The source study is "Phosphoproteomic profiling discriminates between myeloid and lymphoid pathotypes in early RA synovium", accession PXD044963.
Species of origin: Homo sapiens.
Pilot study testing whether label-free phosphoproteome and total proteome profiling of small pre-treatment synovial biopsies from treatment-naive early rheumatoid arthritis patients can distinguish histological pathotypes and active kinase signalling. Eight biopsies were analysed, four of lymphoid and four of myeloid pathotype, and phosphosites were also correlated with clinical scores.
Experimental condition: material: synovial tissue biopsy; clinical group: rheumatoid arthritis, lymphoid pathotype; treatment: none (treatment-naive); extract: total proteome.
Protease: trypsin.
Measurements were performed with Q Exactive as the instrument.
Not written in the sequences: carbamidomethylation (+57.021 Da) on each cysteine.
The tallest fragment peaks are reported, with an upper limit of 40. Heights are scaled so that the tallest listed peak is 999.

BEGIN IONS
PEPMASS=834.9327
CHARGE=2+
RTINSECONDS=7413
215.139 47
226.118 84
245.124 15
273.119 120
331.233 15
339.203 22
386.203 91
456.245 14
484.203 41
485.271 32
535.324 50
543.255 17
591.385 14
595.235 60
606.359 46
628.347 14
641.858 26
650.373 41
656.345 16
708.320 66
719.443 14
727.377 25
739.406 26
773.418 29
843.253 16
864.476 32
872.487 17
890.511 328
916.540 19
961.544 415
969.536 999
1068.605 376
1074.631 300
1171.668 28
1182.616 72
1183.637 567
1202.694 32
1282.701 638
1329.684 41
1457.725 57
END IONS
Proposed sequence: [-17.0265]-QEEPQLAGNLAGFLAK
Probability correct: 99%
Calculated mass: 1667.8519 Da
Matched intensity: 45%
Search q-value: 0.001
Residues whose order the peaks leave open: Q1-E3, G8-N9, G12-F13, L14-K16
Annotation: {"y_3": 331.233, "y_5": 535.324, "y_6": 606.359, "y_7": 719.443, "y_9": 890.511, "y_10": 961.544, "y_11": 1074.631, "y_12": 1202.694, "y_13++": 650.373, "b_5": 595.235, "b_6": 708.320, "y_13-NH3": 1282.701, "y_13-NH3++": 641.858, "internal-PQ": 226.118, "internal-PQL": 339.203, "internal-EEPQ": 484.203}